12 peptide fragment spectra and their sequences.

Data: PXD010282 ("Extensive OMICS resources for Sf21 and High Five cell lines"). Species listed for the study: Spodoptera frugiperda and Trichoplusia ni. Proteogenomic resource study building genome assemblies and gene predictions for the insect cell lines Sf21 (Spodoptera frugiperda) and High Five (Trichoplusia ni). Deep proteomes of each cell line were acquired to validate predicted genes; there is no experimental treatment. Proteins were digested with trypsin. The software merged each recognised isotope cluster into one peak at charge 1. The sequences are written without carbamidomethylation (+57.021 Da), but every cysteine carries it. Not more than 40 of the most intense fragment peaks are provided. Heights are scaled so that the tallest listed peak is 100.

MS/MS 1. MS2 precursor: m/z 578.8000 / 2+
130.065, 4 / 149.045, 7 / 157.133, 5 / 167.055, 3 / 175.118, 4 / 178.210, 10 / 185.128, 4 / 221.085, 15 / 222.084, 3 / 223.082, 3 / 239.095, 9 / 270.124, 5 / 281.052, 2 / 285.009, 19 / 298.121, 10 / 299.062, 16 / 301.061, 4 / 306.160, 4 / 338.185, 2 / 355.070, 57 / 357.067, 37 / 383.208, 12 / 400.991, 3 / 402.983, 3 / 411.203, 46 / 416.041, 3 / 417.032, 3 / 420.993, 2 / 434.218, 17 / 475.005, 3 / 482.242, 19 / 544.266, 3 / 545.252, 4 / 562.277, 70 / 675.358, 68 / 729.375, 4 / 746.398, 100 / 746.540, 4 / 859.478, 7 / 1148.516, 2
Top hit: [-17.0265]-QWIALQQMR
Certainty: 0.99
Other contenders: none close
Precursor neutral mass: 1155.585 Da; Stretches of unproven order: Q1-W2
Identified fragments:
130.065, 4 ? / 149.045, 7 ? / 157.133, 5 int(IA-28) / 167.055, 3 ? / 175.118, 4 y1 / 178.210, 10 ? / 185.128, 4 int(IA) / 221.085, 15 ? / 222.084, 3 ? / 223.082, 3 ? / 239.095, 9 ? / 270.124, 5 a2 / 281.052, 2 ? / 285.009, 19 ? / 298.121, 10 b2 / 299.062, 16 ? / 301.061, 4 ? / 306.160, 4 y2 / 338.185, 2 y5^2 / 355.070, 57 ? / 357.067, 37 ? / 383.208, 12 a3 / 400.991, 3 ? / 402.983, 3 ? / 411.203, 46 b3 / 416.041, 3 ? / 417.032, 3 ? / 420.993, 2 ? / 434.218, 17 y3 / 475.005, 3 ? / 482.242, 19 b4 / 544.266, 3 y4-18 / 545.252, 4 y4-17 / 562.277, 70 y4 / 675.358, 68 y5 / 729.375, 4 y6-17 / 746.398, 100 y6 / 746.540, 4 ? / 859.478, 7 y7 / 1148.516, 2 ?

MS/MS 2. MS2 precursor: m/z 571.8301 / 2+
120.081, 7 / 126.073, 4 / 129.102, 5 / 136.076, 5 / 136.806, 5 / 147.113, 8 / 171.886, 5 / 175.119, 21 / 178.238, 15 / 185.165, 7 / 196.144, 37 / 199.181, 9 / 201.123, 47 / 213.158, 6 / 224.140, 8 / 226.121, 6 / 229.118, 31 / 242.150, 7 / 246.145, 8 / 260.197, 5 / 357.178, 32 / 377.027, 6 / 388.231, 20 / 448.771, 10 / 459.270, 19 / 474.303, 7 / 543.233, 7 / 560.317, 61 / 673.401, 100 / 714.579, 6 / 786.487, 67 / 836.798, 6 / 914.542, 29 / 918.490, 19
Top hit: DLQLLTAGGVR
Certainty: 0.99
Other contenders: none close
Precursor neutral mass: 1141.646 Da; Stretches of unproven order: D1-L2, G8-V10
Identified fragments:
120.081, 7 ? / 126.073, 4 ? / 129.102, 5 ? / 136.076, 5 ? / 136.806, 5 ? / 147.113, 8 ? / 171.886, 5 ? / 175.119, 21 y1 / 178.238, 15 ? / 185.165, 7 ? / 196.144, 37 ? / 199.181, 9 ? / 201.123, 47 a2 / 213.158, 6 ? / 224.140, 8 ? / 226.121, 6 ? / 229.118, 31 b2 / 242.150, 7 int(LQ) / 246.145, 8 ? / 260.197, 5 ? / 357.178, 32 b3 / 377.027, 6 ? / 388.231, 20 y4 / 448.771, 10 y9-18^2 / 459.270, 19 y5 / 474.303, 7 ? / 543.233, 7 ? / 560.317, 61 y6 / 673.401, 100 y7 / 714.579, 6 ? / 786.487, 67 y8 / 836.798, 6 ? / 914.542, 29 y9 / 918.490, 19 ?

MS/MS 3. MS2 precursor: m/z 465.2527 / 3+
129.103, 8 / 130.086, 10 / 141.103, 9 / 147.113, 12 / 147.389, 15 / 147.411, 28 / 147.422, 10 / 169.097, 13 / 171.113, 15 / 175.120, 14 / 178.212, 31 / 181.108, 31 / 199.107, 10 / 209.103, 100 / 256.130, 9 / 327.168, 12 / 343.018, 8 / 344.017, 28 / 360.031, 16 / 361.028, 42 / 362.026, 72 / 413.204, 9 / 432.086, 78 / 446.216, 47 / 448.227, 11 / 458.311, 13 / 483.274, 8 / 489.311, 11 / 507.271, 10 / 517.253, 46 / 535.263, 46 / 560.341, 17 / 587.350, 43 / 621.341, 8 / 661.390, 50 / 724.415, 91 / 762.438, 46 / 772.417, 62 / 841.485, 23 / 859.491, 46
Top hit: HAPASAPTTATQLK
Certainty: 0.99
Other contenders: none close
Precursor neutral mass: 1392.736 Da; Stretches of unproven order: H1-A2, P3-A6, A10-L13
Identified fragments:
129.103, 8 y1-18 / 130.086, 10 y1-17 / 141.103, 9 int(AP-28) / 147.113, 12 y1 / 147.389, 15 ? / 147.411, 28 ? / 147.422, 10 ? / 169.097, 13 int(AP) / 171.113, 15 int(PT-28) / 175.120, 14 ? / 178.212, 31 ? / 181.108, 31 a2 / 199.107, 10 int(PT) / 209.103, 100 b2 / 256.130, 9 int(PAS) / 327.168, 12 int(APAS) / 343.018, 8 ? / 344.017, 28 ? / 360.031, 16 ? / 361.028, 42 ? / 362.026, 72 ? / 413.204, 9 ? / 432.086, 78 ? / 446.216, 47 b5-18 / 448.227, 11 ? / 458.311, 13 ? / 483.274, 8 ? / 489.311, 11 ? / 507.271, 10 a6 / 517.253, 46 b6-18 / 535.263, 46 b6 / 560.341, 17 y5 / 587.350, 43 ? / 621.341, 8 ? / 661.390, 50 y6 / 724.415, 91 ? / 762.438, 46 y7 / 772.417, 62 ? / 841.485, 23 y8-18 / 859.491, 46 y8

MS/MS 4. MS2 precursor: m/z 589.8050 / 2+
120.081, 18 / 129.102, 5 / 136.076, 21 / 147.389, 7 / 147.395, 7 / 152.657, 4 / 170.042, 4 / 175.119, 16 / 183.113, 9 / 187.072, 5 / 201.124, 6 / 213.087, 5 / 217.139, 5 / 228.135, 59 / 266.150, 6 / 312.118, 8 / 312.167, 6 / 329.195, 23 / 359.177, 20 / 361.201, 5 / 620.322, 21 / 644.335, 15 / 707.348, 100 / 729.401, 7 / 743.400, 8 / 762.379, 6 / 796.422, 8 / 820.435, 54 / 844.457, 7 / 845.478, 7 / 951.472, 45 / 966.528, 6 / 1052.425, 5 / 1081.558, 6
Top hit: LNMLSYQPGR
Certainty: 0.99
Other contenders: none close
Precursor neutral mass: 1177.595 Da; Stretches of unproven order: L1-N2, Y6-Q7, P8-G9
Identified fragments:
120.081, 18 ? / 129.102, 5 ? / 136.076, 21 imm. Y / 147.389, 7 ? / 147.395, 7 ? / 152.657, 4 ? / 170.042, 4 ? / 175.119, 16 y1 / 183.113, 9 int(LS-18) / 187.072, 5 ? / 201.124, 6 int(LS) / 213.087, 5 ? / 217.139, 5 ? / 228.135, 59 b2 / 266.150, 6 ? / 312.118, 8 ? / 312.167, 6 y3-17 / 329.195, 23 y3 / 359.177, 20 b3 / 361.201, 5 ? / 620.322, 21 y5 / 644.335, 15 ? / 707.348, 100 y6 / 729.401, 7 ? / 743.400, 8 ? / 762.379, 6 ? / 796.422, 8 ? / 820.435, 54 y7 / 844.457, 7 ? / 845.478, 7 ? / 951.472, 45 y8 / 966.528, 6 ? / 1052.425, 5 ? / 1081.558, 6 ?

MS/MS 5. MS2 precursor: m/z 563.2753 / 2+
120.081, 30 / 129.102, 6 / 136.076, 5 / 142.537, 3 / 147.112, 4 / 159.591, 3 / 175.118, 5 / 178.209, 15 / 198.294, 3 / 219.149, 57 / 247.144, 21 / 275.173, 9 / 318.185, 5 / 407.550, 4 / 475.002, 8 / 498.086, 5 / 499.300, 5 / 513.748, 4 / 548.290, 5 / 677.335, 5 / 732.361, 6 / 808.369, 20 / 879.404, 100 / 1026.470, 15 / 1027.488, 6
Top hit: VFAMECIQK
Certainty: 0.99
Other contenders: none close
Precursor neutral mass: 1124.536 Da; Stretches of unproven order: C6-I7
Identified fragments:
120.081, 30 imm. F / 129.102, 6 y1-18 / 136.076, 5 ? / 142.537, 3 ? / 147.112, 4 y1 / 159.591, 3 ? / 175.118, 5 ? / 178.209, 15 ? / 198.294, 3 ? / 219.149, 57 a2 / 247.144, 21 b2 / 275.173, 9 y2 / 318.185, 5 b3 / 407.550, 4 ? / 475.002, 8 ? / 498.086, 5 ? / 499.300, 5 ? / 513.748, 4 y8^2 / 548.290, 5 y4 / 677.335, 5 y5 / 732.361, 6 ? / 808.369, 20 y6 / 879.404, 100 y7 / 1026.470, 15 y8 / 1027.488, 6 ?

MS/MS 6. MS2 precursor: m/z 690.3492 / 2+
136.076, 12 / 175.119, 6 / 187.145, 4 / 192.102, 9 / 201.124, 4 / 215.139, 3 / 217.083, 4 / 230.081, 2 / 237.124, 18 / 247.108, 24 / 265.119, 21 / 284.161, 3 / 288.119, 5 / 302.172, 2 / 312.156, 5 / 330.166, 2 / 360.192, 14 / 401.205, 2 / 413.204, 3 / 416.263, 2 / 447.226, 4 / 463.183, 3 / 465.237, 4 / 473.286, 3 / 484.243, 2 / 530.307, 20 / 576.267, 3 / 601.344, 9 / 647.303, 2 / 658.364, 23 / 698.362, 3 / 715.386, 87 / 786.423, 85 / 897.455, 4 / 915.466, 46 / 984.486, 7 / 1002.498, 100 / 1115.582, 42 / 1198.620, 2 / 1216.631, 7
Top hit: YTLSEAGGAGGGALR
Certainty: 0.99
Other contenders: none close
Precursor neutral mass: 1378.684 Da; Stretches of unproven order: G12-L14
Identified fragments:
136.076, 12 imm. Y / 175.119, 6 y1 / 187.145, 4 int(TL-28) / 192.102, 9 ? / 201.124, 4 int(LS) / 215.139, 3 int(TL) / 217.083, 4 int(SE) / 230.081, 2 ? / 237.124, 18 a2 / 247.108, 24 b2-18 / 265.119, 21 b2 / 284.161, 3 int(TLS-18) / 288.119, 5 int(SEA) / 302.172, 2 int(TLS) / 312.156, 5 int(LSE-18) / 330.166, 2 int(LSE) / 360.192, 14 b3-18 / 401.205, 2 int(LSEA) / 413.204, 3 ? / 416.263, 2 y4 / 447.226, 4 b4-18 / 463.183, 3 ? / 465.237, 4 b4 / 473.286, 3 y5 / 484.243, 2 ? / 530.307, 20 y6 / 576.267, 3 b5-18 / 601.344, 9 y7 / 647.303, 2 b6-18 / 658.364, 23 y8 / 698.362, 3 y9-17 / 715.386, 87 y9 / 786.423, 85 y10 / 897.455, 4 y11-18 / 915.466, 46 y11 / 984.486, 7 y12-18 / 1002.498, 100 y12 / 1115.582, 42 y13 / 1198.620, 2 y14-18 / 1216.631, 7 y14

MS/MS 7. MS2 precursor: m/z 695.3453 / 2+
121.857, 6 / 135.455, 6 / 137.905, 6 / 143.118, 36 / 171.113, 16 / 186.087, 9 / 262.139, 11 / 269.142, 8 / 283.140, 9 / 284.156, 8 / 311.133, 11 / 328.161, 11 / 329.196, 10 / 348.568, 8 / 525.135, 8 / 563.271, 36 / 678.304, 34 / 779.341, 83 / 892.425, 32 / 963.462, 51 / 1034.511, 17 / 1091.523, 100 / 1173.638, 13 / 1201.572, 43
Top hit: AVQGAAITDGTEEK
Certainty: 0.99
Other contenders: none close
Precursor neutral mass: 1388.676 Da; Stretches of unproven order: A1-V2, G10-K14
Identified fragments:
121.857, 6 ? / 135.455, 6 ? / 137.905, 6 ? / 143.118, 36 a2 / 171.113, 16 b2 / 186.087, 9 int(QG) / 262.139, 11 ? / 269.142, 8 ? / 283.140, 9 ? / 284.156, 8 ? / 311.133, 11 ? / 328.161, 11 int(QGAA) / 329.196, 10 ? / 348.568, 8 ? / 525.135, 8 ? / 563.271, 36 y5 / 678.304, 34 y6 / 779.341, 83 y7 / 892.425, 32 y8 / 963.462, 51 y9 / 1034.511, 17 y10 / 1091.523, 100 y11 / 1173.638, 13 ? / 1201.572, 43 y12-18

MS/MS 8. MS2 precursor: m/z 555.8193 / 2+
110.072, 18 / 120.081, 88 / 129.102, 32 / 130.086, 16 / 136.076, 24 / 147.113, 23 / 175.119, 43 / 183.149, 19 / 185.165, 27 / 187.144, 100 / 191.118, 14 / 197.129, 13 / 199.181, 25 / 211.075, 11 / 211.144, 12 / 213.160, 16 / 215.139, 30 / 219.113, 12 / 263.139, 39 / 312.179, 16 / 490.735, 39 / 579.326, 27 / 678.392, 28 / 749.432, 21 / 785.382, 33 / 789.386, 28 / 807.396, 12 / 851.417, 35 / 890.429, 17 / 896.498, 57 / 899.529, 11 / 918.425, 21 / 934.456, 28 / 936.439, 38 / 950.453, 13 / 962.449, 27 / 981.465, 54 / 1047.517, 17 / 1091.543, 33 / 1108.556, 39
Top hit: TIFAVGSFLR
Certainty: 0.99
Other contenders: none close
Precursor neutral mass: 1109.624 Da; Stretches of unproven order: T1-I2, G6-L9
Identified fragments:
110.072, 18 ? / 120.081, 88 imm. F / 129.102, 32 ? / 130.086, 16 ? / 136.076, 24 ? / 147.113, 23 ? / 175.119, 43 y1 / 183.149, 19 ? / 185.165, 27 ? / 187.144, 100 a2 / 191.118, 14 ? / 197.129, 13 b2-18 / 199.181, 25 ? / 211.075, 11 ? / 211.144, 12 ? / 213.160, 16 ? / 215.139, 30 b2 / 219.113, 12 ? / 263.139, 39 ? / 312.179, 16 ? / 490.735, 39 ? / 579.326, 27 y5 / 678.392, 28 y6 / 749.432, 21 y7 / 785.382, 33 ? / 789.386, 28 ? / 807.396, 12 ? / 851.417, 35 ? / 890.429, 17 ? / 896.498, 57 y8 / 899.529, 11 ? / 918.425, 21 ? / 934.456, 28 ? / 936.439, 38 ? / 950.453, 13 ? / 962.449, 27 ? / 981.465, 54 ? / 1047.517, 17 ? / 1091.543, 33 ? / 1108.556, 39 ?

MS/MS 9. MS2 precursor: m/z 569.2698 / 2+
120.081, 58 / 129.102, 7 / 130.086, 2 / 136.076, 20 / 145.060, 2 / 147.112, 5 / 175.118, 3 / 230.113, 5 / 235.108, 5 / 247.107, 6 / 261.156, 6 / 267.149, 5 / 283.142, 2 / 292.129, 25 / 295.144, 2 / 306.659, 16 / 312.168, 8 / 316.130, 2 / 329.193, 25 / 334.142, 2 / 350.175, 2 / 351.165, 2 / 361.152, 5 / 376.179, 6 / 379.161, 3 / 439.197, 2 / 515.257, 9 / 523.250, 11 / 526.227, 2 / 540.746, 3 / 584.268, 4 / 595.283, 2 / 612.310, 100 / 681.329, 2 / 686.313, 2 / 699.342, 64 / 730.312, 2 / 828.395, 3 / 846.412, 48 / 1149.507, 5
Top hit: SGFFSPGEPGR
Certainty: 0.99
Other contenders: none close
Precursor neutral mass: 1136.525 Da; Stretches of unproven order: S1-G2, G7-E8, P9-G10
Identified fragments:
120.081, 58 imm. F / 129.102, 7 ? / 130.086, 2 ? / 136.076, 20 ? / 145.060, 2 b2 / 147.112, 5 ? / 175.118, 3 y1 / 230.113, 5 ? / 235.108, 5 int(FS) / 247.107, 6 ? / 261.156, 6 ? / 267.149, 5 int(FF-28) / 283.142, 2 ? / 292.129, 25 b3 / 295.144, 2 int(FF) / 306.659, 16 y6^2 / 312.168, 8 y3-17 / 316.130, 2 ? / 329.193, 25 y3 / 334.142, 2 ? / 350.175, 2 y7^2 / 351.165, 2 ? / 361.152, 5 ? / 376.179, 6 ? / 379.161, 3 ? / 439.197, 2 b4 / 515.257, 9 y5 / 523.250, 11 ? / 526.227, 2 b5 / 540.746, 3 ? / 584.268, 4 ? / 595.283, 2 y6-17 / 612.310, 100 y6 / 681.329, 2 y7-18 / 686.313, 2 ? / 699.342, 64 y7 / 730.312, 2 ? / 828.395, 3 y8-18 / 846.412, 48 y8 / 1149.507, 5 ?

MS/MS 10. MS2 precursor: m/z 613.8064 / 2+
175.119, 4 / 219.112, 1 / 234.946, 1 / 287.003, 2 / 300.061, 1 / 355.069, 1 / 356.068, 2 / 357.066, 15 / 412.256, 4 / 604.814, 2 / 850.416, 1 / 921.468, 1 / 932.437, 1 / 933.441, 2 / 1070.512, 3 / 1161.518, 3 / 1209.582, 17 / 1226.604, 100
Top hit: RHENELAAMR
Certainty: 0.90
Other contenders: none close
Precursor neutral mass: 1225.598 Da; Stretches of unproven order: E3-A7
Identified fragments:
175.119, 4 y1 / 219.112, 1 ? / 234.946, 1 ? / 287.003, 2 ? / 300.061, 1 ? / 355.069, 1 ? / 356.068, 2 ? / 357.066, 15 ? / 412.256, 4 ? / 604.814, 2 ? / 850.416, 1 b7 / 921.468, 1 b8 / 932.437, 1 ? / 933.441, 2 y8 / 1070.512, 3 y9 / 1161.518, 3 ? / 1209.582, 17 ? / 1226.604, 100 parent

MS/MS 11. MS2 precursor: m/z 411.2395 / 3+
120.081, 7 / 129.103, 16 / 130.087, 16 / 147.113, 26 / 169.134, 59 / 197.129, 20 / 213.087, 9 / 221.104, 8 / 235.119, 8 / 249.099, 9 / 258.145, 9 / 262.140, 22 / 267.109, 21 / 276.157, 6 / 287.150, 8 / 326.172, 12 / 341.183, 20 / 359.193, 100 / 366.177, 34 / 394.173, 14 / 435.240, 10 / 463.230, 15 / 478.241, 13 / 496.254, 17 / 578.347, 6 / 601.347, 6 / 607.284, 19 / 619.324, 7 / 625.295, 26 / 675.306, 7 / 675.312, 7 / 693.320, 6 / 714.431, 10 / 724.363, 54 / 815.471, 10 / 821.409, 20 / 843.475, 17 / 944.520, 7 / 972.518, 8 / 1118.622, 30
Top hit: IFRPLSIEEK
Certainty: 0.90
Other contenders: none close
Precursor neutral mass: 1230.697 Da; Stretches of unproven order: F2-S6, I7-E8
Identified fragments:
120.081, 7 imm. F / 129.103, 16 y1-18 / 130.087, 16 y1-17 / 147.113, 26 y1 / 169.134, 59 ? / 197.129, 20 ? / 213.087, 9 ? / 221.104, 8 ? / 235.119, 8 ? / 249.099, 9 ? / 258.145, 9 y2-18 / 262.140, 22 ? / 267.109, 21 ? / 276.157, 6 y2 / 287.150, 8 ? / 326.172, 12 ? / 341.183, 20 ? / 359.193, 100 ? / 366.177, 34 ? / 394.173, 14 ? / 435.240, 10 ? / 463.230, 15 ? / 478.241, 13 ? / 496.254, 17 ? / 578.347, 6 ? / 601.347, 6 ? / 607.284, 19 ? / 619.324, 7 ? / 625.295, 26 ? / 675.306, 7 ? / 675.312, 7 ? / 693.320, 6 ? / 714.431, 10 b6 / 724.363, 54 ? / 815.471, 10 ? / 821.409, 20 ? / 843.475, 17 ? / 944.520, 7 ? / 972.518, 8 ? / 1118.622, 30 y9

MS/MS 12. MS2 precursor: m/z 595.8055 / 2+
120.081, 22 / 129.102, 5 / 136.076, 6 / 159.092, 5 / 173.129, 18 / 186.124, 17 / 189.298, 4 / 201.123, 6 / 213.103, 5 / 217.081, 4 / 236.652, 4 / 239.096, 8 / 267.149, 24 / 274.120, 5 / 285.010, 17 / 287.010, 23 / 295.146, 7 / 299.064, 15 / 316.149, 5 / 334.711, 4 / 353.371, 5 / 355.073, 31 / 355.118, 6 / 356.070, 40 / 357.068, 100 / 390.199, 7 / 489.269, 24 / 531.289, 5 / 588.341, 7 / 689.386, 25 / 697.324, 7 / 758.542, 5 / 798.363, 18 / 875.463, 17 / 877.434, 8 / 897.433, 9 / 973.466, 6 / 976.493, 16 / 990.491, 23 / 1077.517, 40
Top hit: ISDWTVVQDK
Certainty: 0.99
Other contenders: none close
Precursor neutral mass: 1189.596 Da; Stretches of unproven order: Q8-K10
Identified fragments:
120.081, 22 ? / 129.102, 5 y1-18 / 136.076, 6 ? / 159.092, 5 imm. W / 173.129, 18 a2 / 186.124, 17 ? / 189.298, 4 ? / 201.123, 6 b2 / 213.103, 5 ? / 217.081, 4 ? / 236.652, 4 ? / 239.096, 8 ? / 267.149, 24 ? / 274.120, 5 ? / 285.010, 17 ? / 287.010, 23 ? / 295.146, 7 ? / 299.064, 15 ? / 316.149, 5 b3 / 334.711, 4 ? / 353.371, 5 ? / 355.073, 31 ? / 355.118, 6 ? / 356.070, 40 ? / 357.068, 100 ? / 390.199, 7 y3 / 489.269, 24 y4 / 531.289, 5 ? / 588.341, 7 y5 / 689.386, 25 y6 / 697.324, 7 ? / 758.542, 5 ? / 798.363, 18 ? / 875.463, 17 y7 / 877.434, 8 ? / 897.433, 9 ? / 973.466, 6 y8-17 / 976.493, 16 ? / 990.491, 23 y8 / 1077.517, 40 y9